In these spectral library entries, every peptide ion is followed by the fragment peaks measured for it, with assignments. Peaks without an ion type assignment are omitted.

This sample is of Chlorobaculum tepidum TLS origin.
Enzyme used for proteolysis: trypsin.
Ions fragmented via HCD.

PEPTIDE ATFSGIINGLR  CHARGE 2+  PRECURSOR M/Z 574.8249
1) mz:207.113 ab:13 (int FS-CO)
2) mz:217.098 ab:3 (int FS-H2O)
3) mz:221.128 ab:11 (int TF-CO)
4) mz:235.108 ab:10 (int FS)
5) mz:240.134 ab:2 (int SGI-H2O)
6) mz:249.123 ab:3 (int TF)
7) mz:258.145 ab:3 (int SGI)
8) mz:274.119 ab:5 (int FSG-H2O)
9) mz:285.155 ab:2 (int ING)
10) mz:288.204 ab:2 (y_2)
11) mz:292.129 ab:6 (int FSG)
12) mz:302.150 ab:14 (b_3-H2O)
13) mz:328.199 ab:2 (y_3-NH3)
14) mz:345.225 ab:8 (y_3)
15) mz:398.240 ab:1 (int GIIN)
16) mz:405.213 ab:3 (int FSGI)
17) mz:407.192 ab:2 (b_4)
18) mz:442.241 ab:4 (y_4-NH3)
19) mz:446.203 ab:3 (b_5-H2O)
20) mz:459.268 ab:18 (y_4)
21) mz:464.214 ab:2 (b_5)
22) mz:479.777 ab:2 (y_9-H2O++)
23) mz:555.329 ab:2 (y_5-NH3)
24) mz:559.288 ab:2 (b_6-H2O)
25) mz:572.352 ab:54 (y_5)
26) mz:685.436 ab:19 (y_6)
27) mz:725.435 ab:2 (y_7-NH3)
28) mz:742.457 ab:70 (y_7)
29) mz:811.477 ab:5 (y_8-H2O)
30) mz:812.467 ab:3 (y_8-NH3)
31) mz:829.489 ab:100 (y_8)
32) mz:958.549 ab:3 (y_9-H2O)
33) mz:959.540 ab:2 (y_9-NH3)
34) mz:976.557 ab:50 (y_9)
Conf.: 99%